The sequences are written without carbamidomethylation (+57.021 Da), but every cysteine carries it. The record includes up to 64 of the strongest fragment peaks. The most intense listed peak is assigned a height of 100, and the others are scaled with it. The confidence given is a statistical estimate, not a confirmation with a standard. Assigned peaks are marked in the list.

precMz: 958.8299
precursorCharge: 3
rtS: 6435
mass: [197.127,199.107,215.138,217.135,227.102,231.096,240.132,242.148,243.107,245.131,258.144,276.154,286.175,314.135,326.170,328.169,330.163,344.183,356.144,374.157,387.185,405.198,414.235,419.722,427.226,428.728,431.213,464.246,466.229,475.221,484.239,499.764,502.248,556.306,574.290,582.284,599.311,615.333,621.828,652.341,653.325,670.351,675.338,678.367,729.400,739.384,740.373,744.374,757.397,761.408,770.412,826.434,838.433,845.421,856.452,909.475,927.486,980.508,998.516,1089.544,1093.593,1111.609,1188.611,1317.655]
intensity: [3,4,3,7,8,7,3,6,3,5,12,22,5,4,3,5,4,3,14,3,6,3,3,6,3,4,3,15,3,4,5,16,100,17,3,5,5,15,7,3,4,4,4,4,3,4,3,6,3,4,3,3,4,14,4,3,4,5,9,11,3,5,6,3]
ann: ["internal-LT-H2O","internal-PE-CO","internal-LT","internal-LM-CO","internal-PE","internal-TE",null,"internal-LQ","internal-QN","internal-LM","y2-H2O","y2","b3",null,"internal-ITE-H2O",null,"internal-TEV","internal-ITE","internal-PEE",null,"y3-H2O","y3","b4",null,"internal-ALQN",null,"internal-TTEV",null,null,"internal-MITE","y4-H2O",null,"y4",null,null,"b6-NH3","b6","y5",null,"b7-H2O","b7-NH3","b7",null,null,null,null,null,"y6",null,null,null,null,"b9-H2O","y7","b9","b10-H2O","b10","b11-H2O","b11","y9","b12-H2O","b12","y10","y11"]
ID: TALQNAASVAALMLTTEVMITEIPEEK
Confidence in the match: very high
Monoisotopic mass: 2873.4766 Da
Mass error: -3.0 ppm
Share of listed intensity explained: 75%
Backbone bonds with an ion: 17 of 26
Source protein: Chaperonin GroEL (groEL, A0A0K2G9S5)
Species: Nitrospira moscoviensis
Order not fixed by the main ion series: T1-L3, N5-A6, S8-V9, M13-T16, M19-I20, E26-K27

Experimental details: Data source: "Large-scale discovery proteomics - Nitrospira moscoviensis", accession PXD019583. Sample from Nitrospira moscoviensis. Experimental condition: run type: fraction series; strain: M-1; genome: NZ_CP011801.1; material: cells; medium: NOB mineral salts medium with nitrite; setting: membrane bioreactor, steady state; extract: soluble protein fraction, high pH reversed-phase fractionated; fraction: high pH fraction 6. Digestion: trypsin. Analysis was carried out on Q Exactive.